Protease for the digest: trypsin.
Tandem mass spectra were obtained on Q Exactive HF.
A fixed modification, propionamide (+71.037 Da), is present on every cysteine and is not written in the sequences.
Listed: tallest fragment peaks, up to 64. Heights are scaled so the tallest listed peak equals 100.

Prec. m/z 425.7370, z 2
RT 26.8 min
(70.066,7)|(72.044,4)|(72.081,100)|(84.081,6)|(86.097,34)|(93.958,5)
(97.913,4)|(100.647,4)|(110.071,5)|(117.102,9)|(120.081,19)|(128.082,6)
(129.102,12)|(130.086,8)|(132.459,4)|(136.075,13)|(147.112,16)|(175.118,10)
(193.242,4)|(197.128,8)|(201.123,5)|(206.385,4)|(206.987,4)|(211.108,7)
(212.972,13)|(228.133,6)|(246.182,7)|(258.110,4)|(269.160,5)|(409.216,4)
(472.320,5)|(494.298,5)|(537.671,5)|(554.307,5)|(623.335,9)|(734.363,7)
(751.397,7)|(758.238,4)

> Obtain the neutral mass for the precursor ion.
By the relation M = (m/z − 1.00728) × 2, M is 849.459 Da.

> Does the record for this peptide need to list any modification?
No, there is none to report.

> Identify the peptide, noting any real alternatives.
- VQEFTVK 0.99

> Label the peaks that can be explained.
[(72.081, "immonium V"), (84.081, "immonium K-NH3"), (120.081, "immonium F"), (129.102, "y1-H2O"), (130.086, "y1-NH3"), (147.112, "y1"), (201.123, "TV internal"), (211.108, "b2-NH3"), (228.133, "b2"), (246.182, "y2"), (258.110, "QE internal"), (494.298, "y4"), (623.335, "y5"), (734.363, "y6-NH3"), (751.397, "y6")]

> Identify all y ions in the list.
y1, y2, y4, y5 and y6.

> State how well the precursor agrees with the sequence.
-0.2 ppm, based on a calculated m/z of 425.7371.

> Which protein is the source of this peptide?
Ankyrin 3 (ANK3, A0AAA9TXH1), residues 856 to 862.

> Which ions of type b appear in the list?
b2.